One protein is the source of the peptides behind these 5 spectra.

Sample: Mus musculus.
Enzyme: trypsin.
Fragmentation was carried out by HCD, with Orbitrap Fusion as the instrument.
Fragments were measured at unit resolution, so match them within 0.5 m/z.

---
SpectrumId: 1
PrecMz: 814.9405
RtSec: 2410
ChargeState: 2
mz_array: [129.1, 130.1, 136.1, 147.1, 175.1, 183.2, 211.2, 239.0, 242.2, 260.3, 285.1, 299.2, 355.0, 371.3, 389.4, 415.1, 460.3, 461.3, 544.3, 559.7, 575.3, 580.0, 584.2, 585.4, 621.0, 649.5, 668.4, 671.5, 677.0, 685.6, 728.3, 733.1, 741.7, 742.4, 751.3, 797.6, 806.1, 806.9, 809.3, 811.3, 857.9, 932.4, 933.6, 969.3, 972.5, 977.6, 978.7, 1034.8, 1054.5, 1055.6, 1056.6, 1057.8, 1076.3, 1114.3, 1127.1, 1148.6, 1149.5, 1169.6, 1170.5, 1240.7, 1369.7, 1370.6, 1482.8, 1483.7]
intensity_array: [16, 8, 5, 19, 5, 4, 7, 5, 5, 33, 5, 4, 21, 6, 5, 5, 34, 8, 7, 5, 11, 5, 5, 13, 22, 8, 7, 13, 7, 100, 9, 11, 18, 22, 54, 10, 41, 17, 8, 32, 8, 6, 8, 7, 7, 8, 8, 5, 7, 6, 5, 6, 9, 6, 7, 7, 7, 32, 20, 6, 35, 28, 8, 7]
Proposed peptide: GFTHTLRQLDAEIK, firm, 99%
Fragment assignments: y1-H2O 129.1 | y1 147.1 | y2-H2O 242.2 | y2 260.3 | y3-H2O 371.3 | y3 389.4 | a4 415.1 | y4 460.3 | y4 13C 461.3 | b5 544.3 | y5 575.3 | b11++ 621.0 | b12++ 685.6 | b13++ 742.4 | precursor-H2O++ 806.1 | y8 972.5 | b9 1054.5 | b9 13C 1055.6 | b10 1169.6 | b10 13C 1170.5 | b11 1240.7 | b12 1369.7 | b12 13C 1370.6 | b13 1482.8 | b13 13C 1483.7

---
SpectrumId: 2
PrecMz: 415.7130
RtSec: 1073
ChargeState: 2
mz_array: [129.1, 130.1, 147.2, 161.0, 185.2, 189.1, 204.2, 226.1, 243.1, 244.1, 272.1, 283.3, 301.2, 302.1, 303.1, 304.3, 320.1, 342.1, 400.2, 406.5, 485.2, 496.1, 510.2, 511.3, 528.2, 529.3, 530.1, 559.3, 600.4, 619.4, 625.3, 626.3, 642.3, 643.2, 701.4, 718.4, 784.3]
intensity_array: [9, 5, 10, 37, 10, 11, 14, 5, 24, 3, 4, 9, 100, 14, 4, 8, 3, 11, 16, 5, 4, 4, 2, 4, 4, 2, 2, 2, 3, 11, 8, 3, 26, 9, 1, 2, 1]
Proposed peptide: GMNQVPGK, firm, 99%
Fragment assignments: y1-H2O 129.1 | y1 147.2 | a2 161.0 | b2 189.1 | y2 204.2 | y3 301.2 | b3 303.1 | y4 400.2 | y5-H2O 510.2 | y5-NH3 511.3 | y5 528.2 | y5 13C 529.3 | y6-NH3 625.3 | y6-NH3 13C 626.3 | y6 642.3 | y6 13C 643.2

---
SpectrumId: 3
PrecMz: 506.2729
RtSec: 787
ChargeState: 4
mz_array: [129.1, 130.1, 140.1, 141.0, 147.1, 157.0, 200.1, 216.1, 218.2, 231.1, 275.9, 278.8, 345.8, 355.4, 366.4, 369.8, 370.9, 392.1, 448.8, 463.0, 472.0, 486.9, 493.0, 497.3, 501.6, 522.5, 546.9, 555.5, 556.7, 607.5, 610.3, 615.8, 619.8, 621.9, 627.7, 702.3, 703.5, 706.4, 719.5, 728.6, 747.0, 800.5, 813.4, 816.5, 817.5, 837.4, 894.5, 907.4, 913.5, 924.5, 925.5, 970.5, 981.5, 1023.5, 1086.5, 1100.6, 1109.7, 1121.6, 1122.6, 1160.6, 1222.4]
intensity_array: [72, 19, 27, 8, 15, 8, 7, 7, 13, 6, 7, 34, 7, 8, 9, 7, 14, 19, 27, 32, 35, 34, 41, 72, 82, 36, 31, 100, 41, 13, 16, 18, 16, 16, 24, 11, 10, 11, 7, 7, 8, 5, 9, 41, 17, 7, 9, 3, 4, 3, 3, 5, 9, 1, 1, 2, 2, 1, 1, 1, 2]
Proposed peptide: KSPSRLSPAQGPPQAQSSAK, firm, 99%
Fragment assignments: y1-H2O 129.1 | y1 147.1 | b3++ 157.0 | y2-H2O 200.1 | b2 216.1 | y2 218.2 | b5++ 278.8 | b11+++ 370.9 | y4 392.1 | b9++ 463.0 | b11++ 555.5 | y7-NH3 702.3 | y7 719.5 | a7 728.6 | y8 816.5 | y8 13C 817.5 | b9-NH3 907.4 | y9 913.5 | b9 924.5 | y10 970.5 | b11 1109.7

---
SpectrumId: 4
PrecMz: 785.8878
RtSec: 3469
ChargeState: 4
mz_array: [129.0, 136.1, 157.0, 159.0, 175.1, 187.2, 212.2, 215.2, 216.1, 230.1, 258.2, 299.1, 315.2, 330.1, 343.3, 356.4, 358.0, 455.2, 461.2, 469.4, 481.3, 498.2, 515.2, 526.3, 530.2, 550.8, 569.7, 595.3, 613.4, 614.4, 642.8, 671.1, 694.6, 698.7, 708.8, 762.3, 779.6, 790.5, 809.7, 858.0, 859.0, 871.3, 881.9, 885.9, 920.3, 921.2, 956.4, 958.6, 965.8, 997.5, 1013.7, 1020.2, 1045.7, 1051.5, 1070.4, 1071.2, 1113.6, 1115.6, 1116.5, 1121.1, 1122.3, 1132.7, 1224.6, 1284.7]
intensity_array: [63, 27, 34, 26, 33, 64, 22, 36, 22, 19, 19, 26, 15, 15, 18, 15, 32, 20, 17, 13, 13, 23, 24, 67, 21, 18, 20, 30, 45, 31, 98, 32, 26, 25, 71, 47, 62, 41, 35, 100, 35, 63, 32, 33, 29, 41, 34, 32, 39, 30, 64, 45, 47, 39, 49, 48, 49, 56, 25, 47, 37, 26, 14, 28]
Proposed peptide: KEEQQQEEEAAALVQHKLPPYVSSMDR, firm, 99%
Fragment assignments: Imm-Y 136.1 | y1 175.1 | a2 230.1 | b2 or b4++ 258.2 | b4-NH3 498.2 | b4 or b8++ 515.2 | y9++ 526.3 | y5 595.3 | b20+++ 762.3 | y13++ 779.6 | y15++ 885.9 | y16++ 921.2 | y17++ 956.4 | b18++ 1045.7 | y9 1051.5 | y20++ 1121.1 | b21++ 1224.6

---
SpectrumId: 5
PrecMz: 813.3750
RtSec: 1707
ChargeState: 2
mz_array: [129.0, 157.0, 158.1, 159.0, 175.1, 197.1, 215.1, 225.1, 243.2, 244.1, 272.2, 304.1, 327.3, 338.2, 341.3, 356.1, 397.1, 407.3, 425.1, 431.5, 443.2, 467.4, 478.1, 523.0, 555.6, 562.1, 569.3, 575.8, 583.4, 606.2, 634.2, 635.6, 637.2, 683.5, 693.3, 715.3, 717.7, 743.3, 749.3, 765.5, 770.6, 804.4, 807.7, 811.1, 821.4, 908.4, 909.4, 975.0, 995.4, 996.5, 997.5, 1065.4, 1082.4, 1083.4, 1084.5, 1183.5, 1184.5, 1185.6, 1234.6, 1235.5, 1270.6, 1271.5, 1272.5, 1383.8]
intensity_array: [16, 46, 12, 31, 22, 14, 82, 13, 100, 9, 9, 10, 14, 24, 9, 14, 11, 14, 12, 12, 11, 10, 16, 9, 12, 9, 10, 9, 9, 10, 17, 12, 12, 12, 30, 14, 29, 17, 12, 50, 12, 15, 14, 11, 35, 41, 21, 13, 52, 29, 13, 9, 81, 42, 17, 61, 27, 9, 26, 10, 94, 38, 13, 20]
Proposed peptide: ELLSTSSSQSQCAER, firm, 99%
Fragment assignments: y1 175.1 | a2 215.1 | b2-H2O 225.1 | b2 243.2 | y2 304.1 | b3-H2O 338.2 | b3 356.1 | b4 443.2 | y4 478.1 | y11-H2O++ 583.4 | y5 606.2 | y6 693.3 | precursor-H2O++ 804.4 | y7 821.4 | y8 908.4 | y8 13C 909.4 | y9 995.4 | y9 13C 996.5 | y10-NH3 1065.4 | y10 1082.4 | y10 13C 1083.4 | y11 1183.5 | y11 13C 1184.5 | b12-NH3 1234.6 | b12-NH3 13C 1235.5 | y12 1270.6 | y12 13C 1271.5

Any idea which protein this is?
WD repeat-containing protein 91 (Wdr91, Q7TMQ7).

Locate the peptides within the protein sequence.
GFTHTLRQLDAEIK (20-33), KEEQQQEEEAAALVQHKLPPYVSSMDR (211-237), KSPSRLSPAQGPPQAQSSAK (272-291), ELLSTSSSQSQCAER (343-357), GMNQVPGK (535-542).

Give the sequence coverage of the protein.
84 of 748 amino acid residues (11%).